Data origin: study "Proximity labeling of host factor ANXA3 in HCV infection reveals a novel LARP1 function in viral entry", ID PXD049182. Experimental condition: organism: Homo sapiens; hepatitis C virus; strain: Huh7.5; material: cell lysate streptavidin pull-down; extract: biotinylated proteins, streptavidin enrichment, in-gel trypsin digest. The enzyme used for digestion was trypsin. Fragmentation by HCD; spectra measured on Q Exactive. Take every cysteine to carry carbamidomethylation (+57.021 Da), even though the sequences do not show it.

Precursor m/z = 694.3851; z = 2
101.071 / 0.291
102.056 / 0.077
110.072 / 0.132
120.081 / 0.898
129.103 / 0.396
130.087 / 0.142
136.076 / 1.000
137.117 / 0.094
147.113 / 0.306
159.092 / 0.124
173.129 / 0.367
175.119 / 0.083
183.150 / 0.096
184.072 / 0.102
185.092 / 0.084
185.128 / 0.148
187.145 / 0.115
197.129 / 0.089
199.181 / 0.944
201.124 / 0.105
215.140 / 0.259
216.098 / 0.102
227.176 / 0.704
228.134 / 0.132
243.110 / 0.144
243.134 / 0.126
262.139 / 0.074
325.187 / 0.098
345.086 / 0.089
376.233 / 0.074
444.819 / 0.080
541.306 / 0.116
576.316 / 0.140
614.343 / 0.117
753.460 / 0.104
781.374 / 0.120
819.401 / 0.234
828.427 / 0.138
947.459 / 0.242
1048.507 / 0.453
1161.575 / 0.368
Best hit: ILLTQENPFFR(+10.01), probability 0.99
Modified residues: a heavy SILAC label on R11 | Calculated mass: 1386.7535 Da | Share of listed intensity explained: 48% | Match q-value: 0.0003 | Protein match: RNA cytosine C(5)-methyltransferase NSUN2 (NSUN2, Q08J23) | Location: 629-639 | Order not shown by the fragments: E6-N7, P8-F10
What each peak is:
- immonium Q, 101.071
- immonium E, 102.056
- immonium F, 120.081
- y1, 185.128
- internal LT-CO, 187.145
- internal LT-H2O, 197.129
- a2, 199.181
- internal LT, 215.140
- b2, 227.176
- y4, 576.316
- y6, 819.401
- y7, 947.459
- y8, 1048.507